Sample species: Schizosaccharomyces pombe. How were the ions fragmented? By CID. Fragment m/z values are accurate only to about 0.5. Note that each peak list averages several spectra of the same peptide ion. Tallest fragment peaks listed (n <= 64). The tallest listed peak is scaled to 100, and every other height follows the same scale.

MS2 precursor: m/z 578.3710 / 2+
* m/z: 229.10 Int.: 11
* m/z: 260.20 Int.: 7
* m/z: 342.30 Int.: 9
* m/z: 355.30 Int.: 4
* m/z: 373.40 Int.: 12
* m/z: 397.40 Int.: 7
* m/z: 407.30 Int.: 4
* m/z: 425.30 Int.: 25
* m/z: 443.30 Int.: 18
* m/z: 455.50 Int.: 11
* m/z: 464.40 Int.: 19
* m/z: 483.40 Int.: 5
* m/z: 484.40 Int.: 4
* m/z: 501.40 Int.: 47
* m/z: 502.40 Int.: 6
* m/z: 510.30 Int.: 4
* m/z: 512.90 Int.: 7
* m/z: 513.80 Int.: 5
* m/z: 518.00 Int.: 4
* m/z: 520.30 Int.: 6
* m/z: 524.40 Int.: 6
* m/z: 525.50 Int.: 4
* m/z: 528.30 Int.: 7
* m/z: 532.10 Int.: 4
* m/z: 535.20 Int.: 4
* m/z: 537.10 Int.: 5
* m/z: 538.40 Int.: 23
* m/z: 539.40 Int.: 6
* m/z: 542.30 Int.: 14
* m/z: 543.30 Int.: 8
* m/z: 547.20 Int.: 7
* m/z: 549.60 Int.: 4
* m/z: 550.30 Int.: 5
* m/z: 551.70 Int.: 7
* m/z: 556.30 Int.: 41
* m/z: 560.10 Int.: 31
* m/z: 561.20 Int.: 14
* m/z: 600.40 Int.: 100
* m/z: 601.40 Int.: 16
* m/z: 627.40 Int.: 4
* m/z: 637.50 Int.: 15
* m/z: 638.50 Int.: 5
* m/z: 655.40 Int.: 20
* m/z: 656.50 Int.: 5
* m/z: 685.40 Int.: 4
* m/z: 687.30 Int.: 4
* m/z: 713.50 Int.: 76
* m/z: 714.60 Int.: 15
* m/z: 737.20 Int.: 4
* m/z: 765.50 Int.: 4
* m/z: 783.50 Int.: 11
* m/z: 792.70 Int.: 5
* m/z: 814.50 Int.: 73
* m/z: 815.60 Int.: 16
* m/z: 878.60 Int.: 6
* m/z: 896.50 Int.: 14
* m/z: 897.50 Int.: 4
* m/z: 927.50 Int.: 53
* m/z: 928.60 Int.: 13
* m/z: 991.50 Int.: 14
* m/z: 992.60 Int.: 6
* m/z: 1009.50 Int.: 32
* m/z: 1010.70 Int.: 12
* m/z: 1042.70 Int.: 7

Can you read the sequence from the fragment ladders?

The uncharged mass of the precursor at m/z 578.3710 (2+) is 1154.727 Da.

From a start of water plus a proton (19.018), the y ions read from the C-terminal end:
y2 260.20: +241.18 = a mass that would fit K/Q + L/I
y3 373.40: +113.20 = L/I
y4 501.40: +128.00 = K/Q
y5 600.40: +99.00 = V
y6 713.50: +113.10 = L/I
y7 814.50: +101.00 = T
y8 927.50: +113.00 = L/I
y9 1042.70: +115.20 = D
How far from the last y ion to MH+? 113.03 = L/I

The b-ion series, read from the N-terminus, with a start of 1.007 (one proton):
b2 229.10: +228.09 = a mass that would fit D + L/I, or E + V, or M + P, or N + N
b3 342.30: +113.20 = L/I
b4 443.30: +101.00 = T
b5 556.30: +113.00 = L/I
b6 655.40: +99.10 = V
b7 783.50: +128.10 = K/Q
b8 896.50: +113.00 = L/I
b9 1009.50: +113.00 = L/I
Last b -> MH+ - H2O (whole peptide): 128.22 = K/Q

Match: LDLTLVQILK, calculated mass 1154.727 Da. Telling L from I or K from Q takes more than these masses.

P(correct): 0.99
Assignments: 260.20 (y(2)+); 373.40 (y(3)+); 501.40 (y(4)+); 600.40 (y(5)+); 713.50 (y(6)+); 814.50 (y(7)+); 927.50 (y(8)+); 464.40 (y(8)++); 1042.70 (y(9)+); 229.10 (b(2)+); 342.30 (b(3)+); 443.30 (b(4)+); 556.30 (b(5)+); 655.40 (b(6)+); 783.50 (b(7)+); 896.50 (b(8)+); 1009.50 (b(9)+); 355.30 (y(3)-H2O+); 483.40 (y(4)-H2O+); 455.50 (y(8)-H2O++); 425.30 (b(4)-H2O+); 538.40 (b(5)-H2O+); 765.50 (b(7)-H2O+); 878.60 (b(8)-H2O+); 528.30 (a(5)+); 627.40 (a(6)+); 502.40 (y(4)+ 13C); 539.40 (b(5)-H2O+ 13C); 601.40 (y(5)+ 13C); 656.50 (b(6)+ 13C); 714.60 (y(6)+ 13C); 815.60 (y(7)+ 13C); 897.50 (b(8)+ 13C); 928.60 (y(8)+ 13C)